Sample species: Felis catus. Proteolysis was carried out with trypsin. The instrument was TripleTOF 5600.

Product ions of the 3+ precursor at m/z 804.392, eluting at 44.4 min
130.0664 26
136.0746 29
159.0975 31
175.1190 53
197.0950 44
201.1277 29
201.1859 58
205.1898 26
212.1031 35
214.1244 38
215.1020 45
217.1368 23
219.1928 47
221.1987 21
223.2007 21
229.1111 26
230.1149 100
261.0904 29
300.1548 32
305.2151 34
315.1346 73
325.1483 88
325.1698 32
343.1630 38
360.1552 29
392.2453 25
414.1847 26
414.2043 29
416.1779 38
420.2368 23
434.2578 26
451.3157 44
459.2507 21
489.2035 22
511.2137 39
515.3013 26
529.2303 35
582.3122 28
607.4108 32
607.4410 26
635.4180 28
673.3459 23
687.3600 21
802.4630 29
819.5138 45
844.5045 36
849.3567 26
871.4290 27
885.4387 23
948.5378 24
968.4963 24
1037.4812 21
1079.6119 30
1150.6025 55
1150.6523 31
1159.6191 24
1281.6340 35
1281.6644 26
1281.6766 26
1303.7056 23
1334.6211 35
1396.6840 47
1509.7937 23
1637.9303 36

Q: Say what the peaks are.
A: 451.3157: y_1 +K(itraq8); 607.4108: y_2 +R; 819.5138: y_4 +PD; 948.5378: y_5 +E; 1150.6025: y_7 +AM; 1281.6644: y_8 +M; 1396.6840: y_9 +D; 1509.7937: y_10 +L; 885.4387: y_12++ +ME; 215.1020: b_2 +(ac)-AT; 343.1630: b_3 +Q; 414.2043: b_4 +A; 529.2303: b_5 +D; 802.4630: y_4-NH3; 197.0950: b_2-H2O; 325.1483: b_3-H2O; 511.2137: b_5-H2O; 300.1548: internal ADL; 416.1779: internal TQAD; 489.2035: internal DLME; 305.2151: whole tag

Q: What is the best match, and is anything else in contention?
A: (ac)-ATQADLMELDMAMEPDRK(itraq8)
Chance of being right: 99%

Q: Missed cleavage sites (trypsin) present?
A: Cleavage was missed after R17, for a total of 1.